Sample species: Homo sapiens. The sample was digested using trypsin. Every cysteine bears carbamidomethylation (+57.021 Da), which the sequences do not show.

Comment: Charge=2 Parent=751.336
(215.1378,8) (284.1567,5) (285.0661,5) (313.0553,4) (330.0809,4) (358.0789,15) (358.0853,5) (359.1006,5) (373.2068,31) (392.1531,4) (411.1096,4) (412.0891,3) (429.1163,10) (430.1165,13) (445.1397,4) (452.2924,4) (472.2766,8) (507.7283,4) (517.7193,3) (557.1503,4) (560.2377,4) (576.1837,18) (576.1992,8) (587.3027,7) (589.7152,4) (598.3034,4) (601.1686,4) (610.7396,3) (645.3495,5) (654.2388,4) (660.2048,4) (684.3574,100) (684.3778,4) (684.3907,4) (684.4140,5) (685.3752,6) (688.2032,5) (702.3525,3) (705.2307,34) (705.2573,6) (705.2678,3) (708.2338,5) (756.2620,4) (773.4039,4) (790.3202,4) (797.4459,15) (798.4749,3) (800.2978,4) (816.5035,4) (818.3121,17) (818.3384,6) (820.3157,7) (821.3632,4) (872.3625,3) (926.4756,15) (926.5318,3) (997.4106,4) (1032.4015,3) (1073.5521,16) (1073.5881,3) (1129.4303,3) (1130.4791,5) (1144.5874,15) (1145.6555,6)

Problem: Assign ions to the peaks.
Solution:
mz,ion
330.08,a_2
358.08,b_2
373.21,y_3
411.11,b_3-H2O
412.09,b_3-NH3
429.12,b_3
472.28,y_4
576.18,b_4
587.30,y_5
684.36,y_6
688.20,b_5-NH3
702.35,prec-H3PO4 2+
705.23,b_5
790.32,a_6
797.45,y_7
800.30,b_6-H2O
818.31,b_6
926.48,y_8
1073.55,y_9
1144.59,y_10

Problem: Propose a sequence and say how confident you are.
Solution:
- NY[Phospho]AFEIPDVPEK (0.99)

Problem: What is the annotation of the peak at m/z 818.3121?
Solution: What appears at m/z 818.3121 is b_6, namely the first 6 residues (NYAFEI), charge 1+.

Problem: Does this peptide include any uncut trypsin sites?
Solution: No site was missed.

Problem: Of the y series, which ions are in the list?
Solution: y3, y4, y5, y6, y7, y8, y9 and y10.